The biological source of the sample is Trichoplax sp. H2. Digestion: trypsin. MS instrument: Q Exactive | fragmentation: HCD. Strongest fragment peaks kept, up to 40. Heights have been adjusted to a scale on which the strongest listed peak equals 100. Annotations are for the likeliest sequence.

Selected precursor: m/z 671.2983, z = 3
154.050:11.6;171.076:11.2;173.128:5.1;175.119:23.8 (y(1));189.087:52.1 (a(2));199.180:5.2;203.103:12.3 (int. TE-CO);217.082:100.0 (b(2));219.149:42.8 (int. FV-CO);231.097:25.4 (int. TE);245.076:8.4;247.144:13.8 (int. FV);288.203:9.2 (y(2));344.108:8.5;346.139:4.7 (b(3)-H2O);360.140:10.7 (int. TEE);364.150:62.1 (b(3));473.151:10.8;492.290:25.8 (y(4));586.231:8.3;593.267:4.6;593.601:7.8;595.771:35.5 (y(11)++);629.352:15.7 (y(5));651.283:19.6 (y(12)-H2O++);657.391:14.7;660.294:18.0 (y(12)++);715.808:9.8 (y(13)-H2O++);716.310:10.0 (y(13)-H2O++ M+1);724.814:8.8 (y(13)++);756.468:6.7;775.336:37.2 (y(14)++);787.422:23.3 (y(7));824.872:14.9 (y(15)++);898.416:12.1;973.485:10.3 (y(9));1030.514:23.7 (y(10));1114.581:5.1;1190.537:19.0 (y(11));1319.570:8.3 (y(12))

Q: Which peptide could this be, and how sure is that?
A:
1. SEFVTEEC(cam)GGEGTHGFLR - secure

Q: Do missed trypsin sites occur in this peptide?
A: There are none.